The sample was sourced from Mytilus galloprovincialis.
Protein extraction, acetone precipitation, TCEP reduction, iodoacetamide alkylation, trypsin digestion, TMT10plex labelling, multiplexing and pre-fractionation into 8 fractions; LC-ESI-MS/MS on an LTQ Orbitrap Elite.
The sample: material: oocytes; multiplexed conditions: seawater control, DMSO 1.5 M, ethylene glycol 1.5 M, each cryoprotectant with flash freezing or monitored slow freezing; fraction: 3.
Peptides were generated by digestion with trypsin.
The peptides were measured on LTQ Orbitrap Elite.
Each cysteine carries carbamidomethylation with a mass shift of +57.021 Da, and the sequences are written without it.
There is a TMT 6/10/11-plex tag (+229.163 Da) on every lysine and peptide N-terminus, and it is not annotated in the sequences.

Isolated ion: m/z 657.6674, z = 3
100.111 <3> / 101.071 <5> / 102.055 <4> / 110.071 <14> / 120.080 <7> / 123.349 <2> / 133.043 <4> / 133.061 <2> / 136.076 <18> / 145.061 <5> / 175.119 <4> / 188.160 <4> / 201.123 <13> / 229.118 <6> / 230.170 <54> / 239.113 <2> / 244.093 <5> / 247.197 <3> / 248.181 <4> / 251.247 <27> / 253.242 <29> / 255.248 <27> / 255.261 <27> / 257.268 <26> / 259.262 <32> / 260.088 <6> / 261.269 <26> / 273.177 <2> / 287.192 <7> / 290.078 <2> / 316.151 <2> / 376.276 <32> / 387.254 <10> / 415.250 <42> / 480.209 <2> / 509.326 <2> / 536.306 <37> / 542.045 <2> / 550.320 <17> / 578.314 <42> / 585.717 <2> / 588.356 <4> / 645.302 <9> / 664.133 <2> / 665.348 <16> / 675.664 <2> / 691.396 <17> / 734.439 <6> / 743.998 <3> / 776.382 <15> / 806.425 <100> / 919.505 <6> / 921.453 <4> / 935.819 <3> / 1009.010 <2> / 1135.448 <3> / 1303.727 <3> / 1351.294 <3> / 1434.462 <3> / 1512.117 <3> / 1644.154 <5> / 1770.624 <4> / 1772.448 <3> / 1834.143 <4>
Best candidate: GQYLDISGDQECK
ID confidence: near certain
Modified residues: only the fixed ones | Calculated monoisotopic mass: 1969.9821 Da | Bond coverage: 9 of 12 | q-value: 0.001 | Source protein: Elapor1-like galactose binding domain-containing protein (MGAL_10B009604, A0A8B6GW34) | Organism: Mytilus galloprovincialis | Order not shown by the fragments: S7-Q10
Ion assignments:
101.071 immonium Q
102.055 immonium E
133.043 immonium C(cam)
136.076 immonium Y
145.061 SG internal
201.123 IS internal
229.118 LD internal
230.170 tag ion
244.093 DQ internal
260.088 SGD internal
287.192 b(1)+
290.078 EC internal
316.151 DIS internal
376.276 y(1)+
387.254 a(2)+
415.250 b(2)+
536.306 y(2)+
550.320 a(3)+
578.314 b(3)+
665.348 y(3)+
691.396 b(4)+
776.382 y(4)-NH3+
806.425 b(5)+
919.505 b(6)+